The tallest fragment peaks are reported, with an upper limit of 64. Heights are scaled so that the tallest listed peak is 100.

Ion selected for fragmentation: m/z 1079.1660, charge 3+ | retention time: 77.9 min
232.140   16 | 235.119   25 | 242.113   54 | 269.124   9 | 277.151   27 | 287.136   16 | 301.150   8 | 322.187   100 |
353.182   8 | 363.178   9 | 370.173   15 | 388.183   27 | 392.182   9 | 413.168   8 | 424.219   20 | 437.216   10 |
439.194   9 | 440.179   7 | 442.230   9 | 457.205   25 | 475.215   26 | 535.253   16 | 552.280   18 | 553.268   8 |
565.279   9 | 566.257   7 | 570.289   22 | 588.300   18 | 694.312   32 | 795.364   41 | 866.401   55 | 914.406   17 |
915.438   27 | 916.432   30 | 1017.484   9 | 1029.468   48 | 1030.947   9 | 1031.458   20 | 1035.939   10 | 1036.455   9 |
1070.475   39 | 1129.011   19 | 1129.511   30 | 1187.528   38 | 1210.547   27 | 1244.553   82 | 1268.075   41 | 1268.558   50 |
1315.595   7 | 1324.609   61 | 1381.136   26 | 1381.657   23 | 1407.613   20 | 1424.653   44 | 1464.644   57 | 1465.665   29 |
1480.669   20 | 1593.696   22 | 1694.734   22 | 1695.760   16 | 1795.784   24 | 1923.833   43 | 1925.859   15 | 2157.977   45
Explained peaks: int PH at 235.119; b(3)-H2O at 242.113; int AQS-H2O at 269.124; int AQS at 287.136; int TAQ at 301.150; y(2) at 322.187; int PHGA at 363.178; b(4)-H2O at 370.173; b(4) at 388.183; int LDY at 392.182; y(3) at 437.216; b(5)-H2O at 457.205; b(5) at 475.215; y(4) at 566.257; b(6)-H2O at 570.289; b(6) at 588.300; y(5) at 694.312; y(6) at 795.364; y(7) at 866.401; y(8) at 1029.468; y(19)^2 at 1030.947; y(20)-H2O^2 at 1070.475; y(21)^2 at 1129.011; y(21)^2 13C at 1129.511; y(10) at 1187.528; y(22)^2 at 1210.547; y(11) at 1244.553; y(23)^2 at 1268.075; y(24)-H2O^2 at 1315.595; y(24)^2 at 1324.609; y(25)^2 at 1381.136; y(12) at 1407.613; y(26)^2 at 1424.653; y(13) at 1464.644; y(14) at 1593.696; y(15) at 1694.734; y(16) at 1795.784; y(18) at 1923.833; y(20) at 2157.977
Top hit: STAQSLLDYVPHGATTEGYGGTYATQEN[Deamidated]FR - very high
PTMs: deamidation on N28 | Molecular formula: C141H207N37O51 | Monoisotopic mass: 3234.4742 Da | Source protein: D-lysine 5,6-aminomutase, alpha subunit (kamD, Q1D462) | Residues: 185-214 | Taxon: Myxococcus xanthus | Order taken from the database: S1-Q4, G13-A14, G21-T22, F29-R30

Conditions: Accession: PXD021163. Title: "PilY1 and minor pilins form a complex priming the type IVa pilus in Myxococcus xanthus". The analysed material came from Myxococcus xanthus DK 1622. Experimental condition: strain: DK1622 derivative. The digestion used trypsin. Data acquired on Q Exactive.